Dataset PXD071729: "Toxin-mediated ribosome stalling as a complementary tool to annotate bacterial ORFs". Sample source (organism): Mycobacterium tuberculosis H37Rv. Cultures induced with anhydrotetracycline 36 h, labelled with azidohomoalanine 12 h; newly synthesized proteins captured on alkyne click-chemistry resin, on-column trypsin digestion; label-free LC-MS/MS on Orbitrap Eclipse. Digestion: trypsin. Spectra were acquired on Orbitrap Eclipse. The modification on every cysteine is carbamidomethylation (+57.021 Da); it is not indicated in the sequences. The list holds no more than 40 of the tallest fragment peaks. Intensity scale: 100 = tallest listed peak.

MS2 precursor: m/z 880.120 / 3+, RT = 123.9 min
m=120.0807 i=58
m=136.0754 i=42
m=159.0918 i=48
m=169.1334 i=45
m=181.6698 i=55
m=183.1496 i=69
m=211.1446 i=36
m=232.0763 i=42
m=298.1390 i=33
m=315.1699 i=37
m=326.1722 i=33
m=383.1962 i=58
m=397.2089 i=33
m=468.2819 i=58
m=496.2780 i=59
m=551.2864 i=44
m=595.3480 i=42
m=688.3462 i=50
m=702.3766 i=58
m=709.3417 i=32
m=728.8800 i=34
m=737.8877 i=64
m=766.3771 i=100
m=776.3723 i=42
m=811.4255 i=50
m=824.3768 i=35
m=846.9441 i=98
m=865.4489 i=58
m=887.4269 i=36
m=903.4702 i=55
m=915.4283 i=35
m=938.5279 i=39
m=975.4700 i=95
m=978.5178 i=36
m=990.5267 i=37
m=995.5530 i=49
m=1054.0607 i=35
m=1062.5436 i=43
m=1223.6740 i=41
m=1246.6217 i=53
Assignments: y7+ = 709.3417, y8+ = 766.3771, y9+ = 865.4489, y10+ = 978.5178, b7+ = 824.3768, y8-CH4SO+ = 702.3766, y13-NH3+ = 1246.6217, y15-NH3++ = 728.8800, PID internal = 326.1722, PIDGI internal = 496.2780, immonium F = 120.0807, immonium Y = 136.0754, immonium W = 159.0918
Suggested sequence: WAQAYGFPLMPIDGILVGTAAM[+15.9949]ATK
Conf.: uncertain
Also possible: none